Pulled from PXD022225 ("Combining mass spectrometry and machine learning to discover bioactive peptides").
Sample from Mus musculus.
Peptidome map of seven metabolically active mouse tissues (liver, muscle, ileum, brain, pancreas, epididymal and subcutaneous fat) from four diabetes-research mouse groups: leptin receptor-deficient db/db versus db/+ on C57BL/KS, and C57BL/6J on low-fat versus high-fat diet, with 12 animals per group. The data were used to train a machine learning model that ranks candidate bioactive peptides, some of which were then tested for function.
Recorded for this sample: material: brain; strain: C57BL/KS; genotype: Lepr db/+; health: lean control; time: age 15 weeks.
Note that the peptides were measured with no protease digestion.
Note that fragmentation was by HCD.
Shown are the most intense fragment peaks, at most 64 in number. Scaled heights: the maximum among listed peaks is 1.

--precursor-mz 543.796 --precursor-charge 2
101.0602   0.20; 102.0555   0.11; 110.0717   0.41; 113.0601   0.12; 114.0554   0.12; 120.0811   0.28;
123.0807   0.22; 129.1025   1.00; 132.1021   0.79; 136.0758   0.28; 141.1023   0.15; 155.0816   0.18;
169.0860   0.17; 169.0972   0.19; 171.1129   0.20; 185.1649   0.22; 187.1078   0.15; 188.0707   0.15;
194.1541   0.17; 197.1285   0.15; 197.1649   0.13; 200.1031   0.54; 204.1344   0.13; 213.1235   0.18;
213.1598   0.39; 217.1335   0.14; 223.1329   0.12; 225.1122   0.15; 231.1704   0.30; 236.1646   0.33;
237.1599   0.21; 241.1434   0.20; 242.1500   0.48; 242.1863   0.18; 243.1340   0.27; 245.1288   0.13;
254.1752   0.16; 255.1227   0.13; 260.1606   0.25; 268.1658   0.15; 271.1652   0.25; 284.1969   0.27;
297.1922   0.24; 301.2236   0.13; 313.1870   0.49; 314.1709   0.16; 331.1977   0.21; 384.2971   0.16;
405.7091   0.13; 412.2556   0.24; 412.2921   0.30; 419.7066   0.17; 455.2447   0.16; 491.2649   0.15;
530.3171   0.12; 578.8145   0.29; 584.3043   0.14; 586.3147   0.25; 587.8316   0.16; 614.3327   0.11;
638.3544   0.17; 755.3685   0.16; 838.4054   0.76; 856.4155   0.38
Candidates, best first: {"APVSTGAGGGTVL": "high, 99%"}
Calculated monoisotopic mass: 1085.5717 Da; Bonds covered: 6 of 12; Taxon: Mus musculus; Precursor neutral mass: 1085.577 Da; Stretches of unproven order: A1-P2, S4-A7
Annotation: y1 132.10; y2 231.17; b2 169.10; b3 268.17; b7 584.30; b10 755.37; b11 856.42; y2-H2O 213.16; b11-H2O 838.41; a2 141.10